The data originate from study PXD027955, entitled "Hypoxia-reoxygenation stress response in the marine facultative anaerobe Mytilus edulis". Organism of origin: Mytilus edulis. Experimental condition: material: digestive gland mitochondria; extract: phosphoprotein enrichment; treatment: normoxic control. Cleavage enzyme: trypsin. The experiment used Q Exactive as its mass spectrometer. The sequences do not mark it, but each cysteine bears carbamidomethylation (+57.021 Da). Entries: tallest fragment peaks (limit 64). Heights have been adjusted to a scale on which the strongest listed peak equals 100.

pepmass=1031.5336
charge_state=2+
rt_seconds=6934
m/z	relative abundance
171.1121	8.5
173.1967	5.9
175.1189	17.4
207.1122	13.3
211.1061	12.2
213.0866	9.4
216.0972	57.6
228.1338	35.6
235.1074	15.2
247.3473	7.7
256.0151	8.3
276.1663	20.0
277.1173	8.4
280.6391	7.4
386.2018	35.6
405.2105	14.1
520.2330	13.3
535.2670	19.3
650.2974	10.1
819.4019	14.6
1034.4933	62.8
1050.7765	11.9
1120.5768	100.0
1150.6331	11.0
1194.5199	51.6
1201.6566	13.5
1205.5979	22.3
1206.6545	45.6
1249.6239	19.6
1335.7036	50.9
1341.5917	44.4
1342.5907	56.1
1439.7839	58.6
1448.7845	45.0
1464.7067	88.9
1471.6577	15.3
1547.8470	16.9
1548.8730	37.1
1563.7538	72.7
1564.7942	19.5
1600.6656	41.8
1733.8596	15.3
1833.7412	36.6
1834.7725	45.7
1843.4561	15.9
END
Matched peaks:
y1 +R 175.12
y4 +CSI 535.27
y5 +D 650.30
y9 1120.58
y10 +E 1249.62
y12 +SQ 1464.71
y13 +V 1563.75
y15 +GI 1733.86
b2 +SQ 216.10
b4 +IG 386.20
Plausible peptides:
* SQIGIVSQEPILFDCSIR (very high, 99%)
Modifications: only the fixed ones
Theoretical neutral mass: 2061.0565 Da
Precursor error: -1.9 ppm
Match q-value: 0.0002
Measured neutral mass: 2061.053 Da
Residues whose order the peaks leave open: S1-Q2, S7-Q8, P10-F13, C15-I17